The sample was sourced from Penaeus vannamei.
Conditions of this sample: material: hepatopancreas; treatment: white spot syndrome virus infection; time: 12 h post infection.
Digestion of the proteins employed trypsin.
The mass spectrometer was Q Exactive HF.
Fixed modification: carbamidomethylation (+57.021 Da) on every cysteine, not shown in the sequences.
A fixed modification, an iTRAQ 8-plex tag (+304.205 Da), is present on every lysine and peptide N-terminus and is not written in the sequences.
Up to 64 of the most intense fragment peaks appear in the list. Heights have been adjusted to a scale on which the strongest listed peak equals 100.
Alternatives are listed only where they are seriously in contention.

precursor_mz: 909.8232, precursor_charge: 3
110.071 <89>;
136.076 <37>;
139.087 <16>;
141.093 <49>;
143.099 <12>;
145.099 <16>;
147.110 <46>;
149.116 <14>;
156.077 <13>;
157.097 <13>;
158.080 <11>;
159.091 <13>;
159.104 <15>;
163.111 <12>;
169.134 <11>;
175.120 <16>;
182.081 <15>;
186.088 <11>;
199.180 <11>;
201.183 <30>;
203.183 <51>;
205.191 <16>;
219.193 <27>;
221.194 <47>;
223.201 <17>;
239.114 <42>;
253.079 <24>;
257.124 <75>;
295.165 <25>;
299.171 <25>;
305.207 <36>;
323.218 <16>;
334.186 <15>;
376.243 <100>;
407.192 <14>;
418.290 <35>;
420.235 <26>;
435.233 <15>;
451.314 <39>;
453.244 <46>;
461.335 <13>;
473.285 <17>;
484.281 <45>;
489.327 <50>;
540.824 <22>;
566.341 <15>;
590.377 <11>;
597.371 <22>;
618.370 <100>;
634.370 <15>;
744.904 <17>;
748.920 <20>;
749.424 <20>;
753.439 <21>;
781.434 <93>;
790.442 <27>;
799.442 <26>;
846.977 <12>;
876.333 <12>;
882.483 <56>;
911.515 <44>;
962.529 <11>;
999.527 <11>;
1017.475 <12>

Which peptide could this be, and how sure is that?
DKDLLSSETIGSCFLPVHT
Confidence: very strong, 99%

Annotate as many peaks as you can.
y2 = 257.12 | y4 = 453.24 | y5 = 566.34 | y9 = 1017.48 | b1 = 420.24 | b3^2 = 484.28 | b4^2 = 540.82 | b5^2 = 597.37 | b8^2 = 748.92 | b9^2 = 799.44 | y2-H2O = 239.11 | y4-H2O = 435.23 | b9-H2O^2 = 790.44 | b10-H2O^2 = 846.98 | b13-NH3^2 = 999.53 | PVH internal = 334.19 | immonium H = 110.07 | b8^2 13C = 749.42

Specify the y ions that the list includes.
y2, y4, y5 and y9.

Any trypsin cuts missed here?
1 missed, following K2.

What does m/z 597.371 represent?
That's b5^2 at m/z 597.371, in other words the first 5 residues (DKDLL), charge 2+.

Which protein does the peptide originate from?
phospholipase D (C7M84_008512, A0A3R7PIK3), residues 85 to 103.